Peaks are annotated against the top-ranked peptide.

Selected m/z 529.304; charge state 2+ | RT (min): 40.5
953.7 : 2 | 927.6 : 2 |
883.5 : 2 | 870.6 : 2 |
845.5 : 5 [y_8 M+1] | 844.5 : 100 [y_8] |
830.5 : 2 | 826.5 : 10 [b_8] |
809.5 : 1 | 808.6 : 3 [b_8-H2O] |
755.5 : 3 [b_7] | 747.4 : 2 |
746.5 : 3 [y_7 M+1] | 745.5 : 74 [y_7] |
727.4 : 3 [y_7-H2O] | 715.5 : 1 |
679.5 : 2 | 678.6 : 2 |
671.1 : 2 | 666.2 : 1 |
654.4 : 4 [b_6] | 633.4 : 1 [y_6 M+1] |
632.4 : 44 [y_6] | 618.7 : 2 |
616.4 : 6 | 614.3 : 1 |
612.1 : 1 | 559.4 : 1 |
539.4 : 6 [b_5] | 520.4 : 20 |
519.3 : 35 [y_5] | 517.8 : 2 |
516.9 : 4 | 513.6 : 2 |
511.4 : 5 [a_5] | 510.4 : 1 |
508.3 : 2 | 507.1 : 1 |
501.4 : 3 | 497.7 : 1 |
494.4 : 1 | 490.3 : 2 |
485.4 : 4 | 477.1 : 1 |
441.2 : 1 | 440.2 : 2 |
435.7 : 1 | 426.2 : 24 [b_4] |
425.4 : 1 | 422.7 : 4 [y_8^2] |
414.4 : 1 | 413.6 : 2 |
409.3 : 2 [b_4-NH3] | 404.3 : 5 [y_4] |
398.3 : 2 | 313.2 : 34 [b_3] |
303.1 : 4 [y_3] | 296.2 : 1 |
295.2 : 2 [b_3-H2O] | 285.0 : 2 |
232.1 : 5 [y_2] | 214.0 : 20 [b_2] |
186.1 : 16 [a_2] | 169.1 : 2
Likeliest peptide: NVVILDTAGR
Probability correct: 0.99
Modifications: none | Elemental formula: C45H80N14O15 | Monoisotopic mass: 1056.5928 Da | Share of listed intensity explained: 82% | Backbone bonds with an ion: 7 of 9 | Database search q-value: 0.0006

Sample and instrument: Sample details: medium: YCFA medium. enzyme=trypsin. Fragmentation = CID. Fragment m/z values are accurate only to about 0.5.